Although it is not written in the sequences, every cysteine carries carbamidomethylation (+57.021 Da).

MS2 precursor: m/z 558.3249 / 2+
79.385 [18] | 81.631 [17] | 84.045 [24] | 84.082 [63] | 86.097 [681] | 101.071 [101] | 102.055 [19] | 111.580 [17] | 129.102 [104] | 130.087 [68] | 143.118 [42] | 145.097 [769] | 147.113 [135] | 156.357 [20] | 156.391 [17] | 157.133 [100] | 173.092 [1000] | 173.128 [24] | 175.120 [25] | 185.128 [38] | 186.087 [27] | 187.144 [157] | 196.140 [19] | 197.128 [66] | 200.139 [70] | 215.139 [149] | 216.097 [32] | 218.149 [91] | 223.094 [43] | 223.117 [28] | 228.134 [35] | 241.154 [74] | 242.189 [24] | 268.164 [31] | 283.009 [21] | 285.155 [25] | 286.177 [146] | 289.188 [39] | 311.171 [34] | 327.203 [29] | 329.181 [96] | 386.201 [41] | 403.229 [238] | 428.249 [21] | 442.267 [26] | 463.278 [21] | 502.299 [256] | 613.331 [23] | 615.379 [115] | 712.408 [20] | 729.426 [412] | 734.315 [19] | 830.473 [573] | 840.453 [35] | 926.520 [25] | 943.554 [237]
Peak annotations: 84.08 imm. K-NH3 | 86.10 imm. L/I | 129.10 y1-H2O | 130.09 y1-NH3 | 145.10 a2 | 147.11 y1 | 157.13 int AL-CO | 173.09 b2 | 185.13 int AL | 186.09 int NA | 187.14 int LT-CO | 197.13 int LT-H2O | 200.14 y2-H2O | 215.14 int LT | 216.10 int TN | 218.15 y2 | 228.13 int NL | 268.16 b3-H2O | 285.16 int VNA | 286.18 b3 | 289.19 y3 | 311.17 int LTN-H2O | 327.20 int NLV | 329.18 int LTN | 386.20 y4-NH3 | 403.23 y4 | 428.25 int TNLV | 442.27 int LTNL | 463.28 y9-H2O++ | 502.30 y5 | 615.38 y6 | 712.41 y7-NH3 | 729.43 y7 | 830.47 y8 | 926.52 y9-NH3 | 943.55 y9
Assignment: TALTNLVNAAK (99%)
PTMs: none | Monoisotopic mass: 1114.6346 Da | Mass error: +0.6 ppm | Explained intensity: 91% | Bond coverage: 9 of 10 | Source protein: 5-methyltetrahydropteroyltriglutamate--homocysteine S-methyltransferase (BJF96_g7492, A0A2J8FR33) | Position in protein: 750-760 | Organism: Verticillium dahliae | Order not fixed by the main ion series: T1-A2

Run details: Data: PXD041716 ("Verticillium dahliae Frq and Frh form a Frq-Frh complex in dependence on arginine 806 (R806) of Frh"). The sample originates from Verticillium dahliae JR2. Recorded for this sample: strain: JR2; material: mycelium; medium: simulated xylem medium; time: 2 days; extract: GFP pull-down eluate. The digesting enzyme was trypsin. Mass spectrometer used: Q Exactive HF. Peaks come from MaxQuant's processed lists, in which most multiply charged fragments are given as 1+.